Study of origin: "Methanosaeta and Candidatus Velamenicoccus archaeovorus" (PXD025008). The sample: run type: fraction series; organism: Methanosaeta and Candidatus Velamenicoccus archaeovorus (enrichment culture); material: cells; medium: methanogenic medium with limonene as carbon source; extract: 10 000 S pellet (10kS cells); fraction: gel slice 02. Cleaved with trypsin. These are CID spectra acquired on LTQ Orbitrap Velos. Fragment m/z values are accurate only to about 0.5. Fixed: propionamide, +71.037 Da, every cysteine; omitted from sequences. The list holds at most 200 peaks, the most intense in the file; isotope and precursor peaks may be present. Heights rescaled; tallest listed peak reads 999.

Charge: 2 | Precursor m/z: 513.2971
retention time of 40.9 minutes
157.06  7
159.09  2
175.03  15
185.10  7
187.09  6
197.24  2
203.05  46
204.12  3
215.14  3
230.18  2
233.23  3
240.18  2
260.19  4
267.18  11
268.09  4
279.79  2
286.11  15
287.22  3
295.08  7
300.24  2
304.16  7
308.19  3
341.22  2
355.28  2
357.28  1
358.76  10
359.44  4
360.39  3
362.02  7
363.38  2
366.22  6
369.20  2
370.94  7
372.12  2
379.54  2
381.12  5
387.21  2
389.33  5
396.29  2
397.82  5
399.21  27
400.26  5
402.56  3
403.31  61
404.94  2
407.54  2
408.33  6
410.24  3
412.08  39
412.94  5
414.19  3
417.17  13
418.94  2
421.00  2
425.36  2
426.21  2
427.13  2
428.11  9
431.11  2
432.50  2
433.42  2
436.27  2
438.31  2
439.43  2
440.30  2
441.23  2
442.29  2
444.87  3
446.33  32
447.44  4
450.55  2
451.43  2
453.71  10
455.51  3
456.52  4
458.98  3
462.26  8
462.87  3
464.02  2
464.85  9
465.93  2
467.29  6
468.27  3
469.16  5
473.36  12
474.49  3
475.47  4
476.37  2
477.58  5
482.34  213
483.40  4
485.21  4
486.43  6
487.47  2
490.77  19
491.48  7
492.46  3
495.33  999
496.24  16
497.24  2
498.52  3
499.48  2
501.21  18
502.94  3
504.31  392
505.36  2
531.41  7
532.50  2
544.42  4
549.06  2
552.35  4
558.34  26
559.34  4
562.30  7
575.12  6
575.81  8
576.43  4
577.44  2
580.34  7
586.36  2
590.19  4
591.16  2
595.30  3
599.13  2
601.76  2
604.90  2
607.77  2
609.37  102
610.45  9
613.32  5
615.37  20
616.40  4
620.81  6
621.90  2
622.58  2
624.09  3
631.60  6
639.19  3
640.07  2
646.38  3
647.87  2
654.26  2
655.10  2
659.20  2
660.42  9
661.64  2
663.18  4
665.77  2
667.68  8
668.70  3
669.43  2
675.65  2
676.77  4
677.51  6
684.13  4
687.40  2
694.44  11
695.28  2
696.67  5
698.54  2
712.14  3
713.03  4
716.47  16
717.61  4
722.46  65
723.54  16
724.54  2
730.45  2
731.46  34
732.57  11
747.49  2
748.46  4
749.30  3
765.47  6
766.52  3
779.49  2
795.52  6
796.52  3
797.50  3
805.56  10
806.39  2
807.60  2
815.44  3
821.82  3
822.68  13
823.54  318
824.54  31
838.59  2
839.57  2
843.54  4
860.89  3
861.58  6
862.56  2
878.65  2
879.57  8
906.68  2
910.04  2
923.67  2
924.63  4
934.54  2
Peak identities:
- y4, 446.33
- y5 +Y, 609.37
- y6 +L, 722.46
- y7 +T, 823.54
- b2 +TT, 203.05
- y7-H2O 2+, 403.31
- b4-H2O, 399.21
- prec-H2O 2+, 504.31
- b4-H2O isotope, 400.26
- y4 isotope, 447.44
- y5 isotope, 610.45
- y6 isotope, 723.54
- y7 isotope, 824.54
Proposed peptides:
- TTTLYSVLK [0.99]
Calculated mass: 1024.5805 Da
Mass error: -0.8 ppm
Backbone bonds with an ion: 4 of 8
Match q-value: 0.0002
Precursor neutral mass: 1024.580 Da
Order not fixed by the main ion series: S6-K9